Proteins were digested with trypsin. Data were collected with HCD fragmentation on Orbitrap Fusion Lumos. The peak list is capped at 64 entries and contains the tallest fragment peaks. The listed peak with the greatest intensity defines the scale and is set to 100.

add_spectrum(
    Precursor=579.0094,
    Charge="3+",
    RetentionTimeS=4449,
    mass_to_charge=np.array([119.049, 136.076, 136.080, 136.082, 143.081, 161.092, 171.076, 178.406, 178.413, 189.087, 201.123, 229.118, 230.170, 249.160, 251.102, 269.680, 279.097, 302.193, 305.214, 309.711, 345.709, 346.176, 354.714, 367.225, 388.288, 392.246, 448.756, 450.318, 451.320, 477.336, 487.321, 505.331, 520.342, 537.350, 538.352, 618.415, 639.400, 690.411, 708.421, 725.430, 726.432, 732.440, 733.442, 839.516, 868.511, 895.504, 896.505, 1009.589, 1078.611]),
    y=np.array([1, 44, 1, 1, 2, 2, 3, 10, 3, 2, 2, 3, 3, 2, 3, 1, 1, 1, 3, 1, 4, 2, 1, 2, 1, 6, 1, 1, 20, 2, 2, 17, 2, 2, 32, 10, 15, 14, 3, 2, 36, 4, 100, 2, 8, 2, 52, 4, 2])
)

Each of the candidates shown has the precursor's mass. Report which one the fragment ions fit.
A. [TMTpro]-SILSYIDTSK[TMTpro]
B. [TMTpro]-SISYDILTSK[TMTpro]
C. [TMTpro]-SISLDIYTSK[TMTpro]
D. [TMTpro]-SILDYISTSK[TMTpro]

The peptide is [TMTpro]-SILDYISTSK[TMTpro] (D).

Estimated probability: 99%
Interpreted peaks:
b4: 733.442
b5: 896.505
immonium Y: 136.076
y4: 726.432
y2: 538.352
y1: 451.320
b2: 505.331
y3: 639.400
b3: 618.415
a5: 868.511
b1: 392.246
b6: 1009.589
internal-LD: 229.118
internal-DY-CO: 251.102
y4-H2O: 708.421
internal-ST-H2O: 171.076
whole tag: 305.214
internal-ST-CO: 161.092
b7-H2O: 1078.611
y5: 839.516
internal-ST: 189.087
internal-IS: 201.123
y2-H2O: 520.342
a2: 477.336
b2-H2O: 487.321
y4-H2O^2: 354.714
internal-DY: 279.097
y2^2: 269.680